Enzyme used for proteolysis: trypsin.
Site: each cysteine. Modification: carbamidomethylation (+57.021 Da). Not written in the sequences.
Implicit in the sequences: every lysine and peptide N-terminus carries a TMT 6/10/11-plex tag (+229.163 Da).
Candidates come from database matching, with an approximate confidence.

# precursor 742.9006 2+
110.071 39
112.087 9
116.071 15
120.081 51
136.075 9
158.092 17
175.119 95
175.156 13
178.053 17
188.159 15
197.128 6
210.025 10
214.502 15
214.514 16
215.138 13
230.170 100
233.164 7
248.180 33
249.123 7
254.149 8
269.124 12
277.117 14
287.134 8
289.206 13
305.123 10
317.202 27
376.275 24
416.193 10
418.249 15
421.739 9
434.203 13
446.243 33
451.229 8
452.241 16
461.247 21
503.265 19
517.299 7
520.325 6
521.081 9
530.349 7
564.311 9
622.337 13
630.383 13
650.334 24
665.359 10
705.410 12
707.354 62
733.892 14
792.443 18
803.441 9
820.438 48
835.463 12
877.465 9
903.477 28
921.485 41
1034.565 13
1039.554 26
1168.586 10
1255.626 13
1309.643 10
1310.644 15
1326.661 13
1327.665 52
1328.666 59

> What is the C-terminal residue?
It is arginine (R).

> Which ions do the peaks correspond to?
m/z 175.119: y1+ +R
m/z 451.229: y3+ +FE
m/z 564.311: y4+ +L
m/z 665.359: y5+ +T
m/z 835.463: y7+ +GI
m/z 1039.554: y9+ +GF
m/z 1168.586: y10+ +E
m/z 317.202: b1+ +S
m/z 446.243: b2+ +E
m/z 503.265: b3+ +G
m/z 650.334: b4+ +F
m/z 707.354: b5+ +G
m/z 820.438: b6+ +I
m/z 921.485: b7+ +T
m/z 1034.565: b8+ +L
m/z 158.092: y1-NH3+
m/z 287.134: y2-NH3+
m/z 434.203: y3-NH3+
m/z 903.477: b7-H2O+
m/z 289.206: a1+
m/z 418.249: a2+
m/z 622.337: a4+
m/z 792.443: a6+
m/z 733.892: parent-H2O++
m/z 197.128: internal-IT-H2O
m/z 215.138: internal-IT
m/z 249.123: internal-FE-CO
m/z 277.117: internal-FE
m/z 112.087: imm. R-NH3
m/z 120.081: imm. F
m/z 230.170: intact tag

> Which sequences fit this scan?
SEGFGITLFER
Certainty: 99%